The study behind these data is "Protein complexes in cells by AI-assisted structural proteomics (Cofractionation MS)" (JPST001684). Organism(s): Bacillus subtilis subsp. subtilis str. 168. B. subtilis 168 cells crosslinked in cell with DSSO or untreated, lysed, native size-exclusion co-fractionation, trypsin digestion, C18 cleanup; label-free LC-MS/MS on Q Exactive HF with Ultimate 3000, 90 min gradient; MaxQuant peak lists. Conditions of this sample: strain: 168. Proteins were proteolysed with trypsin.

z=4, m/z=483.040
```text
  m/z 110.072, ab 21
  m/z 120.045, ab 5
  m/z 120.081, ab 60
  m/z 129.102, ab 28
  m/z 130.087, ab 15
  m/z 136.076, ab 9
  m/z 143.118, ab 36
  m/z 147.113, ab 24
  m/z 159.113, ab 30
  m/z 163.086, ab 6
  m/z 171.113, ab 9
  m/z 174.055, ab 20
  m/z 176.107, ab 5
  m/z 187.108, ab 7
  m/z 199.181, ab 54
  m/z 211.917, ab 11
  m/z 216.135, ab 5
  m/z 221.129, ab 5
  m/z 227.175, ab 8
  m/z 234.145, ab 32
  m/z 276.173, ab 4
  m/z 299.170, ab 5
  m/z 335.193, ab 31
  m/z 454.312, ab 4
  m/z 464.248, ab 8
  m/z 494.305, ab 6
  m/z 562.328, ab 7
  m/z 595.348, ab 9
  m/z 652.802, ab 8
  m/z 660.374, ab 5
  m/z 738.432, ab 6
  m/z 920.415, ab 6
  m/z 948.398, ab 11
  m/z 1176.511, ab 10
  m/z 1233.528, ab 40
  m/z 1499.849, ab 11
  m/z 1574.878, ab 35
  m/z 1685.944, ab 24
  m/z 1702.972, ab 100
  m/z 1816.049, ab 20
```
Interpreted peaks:
immonium F 120.081
y1-18 129.102
y1-17 130.087
y1 147.113
y4-17^2 187.108
a2 199.181
y2-18 216.135
b2 227.175
y2 234.145
y13-17 1499.849
y15-17 1685.944
y15 1702.972
y16 1816.049
Possible identities:
1. LISVSLPRVRDFRGVSK, fairly high
Modified residues: none | Theoretical neutral mass: 1928.1320 Da | Share of listed intensity explained: 52% | Bond coverage: 4 of 16 | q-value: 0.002 | Precursor neutral mass: 1928.131 Da